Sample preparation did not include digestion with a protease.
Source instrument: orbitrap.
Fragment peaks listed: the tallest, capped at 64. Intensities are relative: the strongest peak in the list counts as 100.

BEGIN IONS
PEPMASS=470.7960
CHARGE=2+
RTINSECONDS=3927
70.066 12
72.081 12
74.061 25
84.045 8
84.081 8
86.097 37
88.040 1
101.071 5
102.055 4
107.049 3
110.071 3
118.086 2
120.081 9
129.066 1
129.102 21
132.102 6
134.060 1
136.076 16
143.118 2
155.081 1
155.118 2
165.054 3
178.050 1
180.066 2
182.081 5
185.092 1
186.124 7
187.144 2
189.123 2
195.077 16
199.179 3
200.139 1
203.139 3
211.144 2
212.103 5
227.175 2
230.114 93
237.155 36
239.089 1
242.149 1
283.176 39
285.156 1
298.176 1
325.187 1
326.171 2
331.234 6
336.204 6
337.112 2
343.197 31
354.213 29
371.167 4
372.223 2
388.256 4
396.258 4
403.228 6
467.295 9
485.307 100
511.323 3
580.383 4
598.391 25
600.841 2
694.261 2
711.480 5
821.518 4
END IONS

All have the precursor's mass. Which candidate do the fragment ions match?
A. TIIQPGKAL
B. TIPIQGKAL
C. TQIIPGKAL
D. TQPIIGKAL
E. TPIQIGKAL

Chosen: C (TQIIPGKAL). Ion matches (b and y): 5 for A, 4 for B, 9 for C, 6 for D and 4 for E.

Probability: 99%
Annotation: 485.307 is y_5+; 230.114 is b_2+; 283.176 is internal-PGK; 86.097 is imm(L/I); 343.197 is b_3+; 354.213 is internal-PGKA; 74.061 is a_1+; 598.391 is y_6+; 70.066 is imm(P); 84.081 is imm(K-NH3); 84.045 is imm(Q-NH3); 186.124 is internal-GK; 132.102 is y_1+; 331.234 is y_3+; 212.103 is b_2-H2O+; 101.071 is imm(Q); 711.480 is y_7+; 388.256 is y_4+; 396.258 is internal-IPGK; 199.179 is internal-II-CO; 203.139 is y_2+; 326.171 is b_3-NH3+; 227.175 is internal-II; 211.144 is internal-IP; 325.187 is b_3-H2O+; 155.081 is internal-PG; 242.149 is internal-QI; 200.139 is internal-KA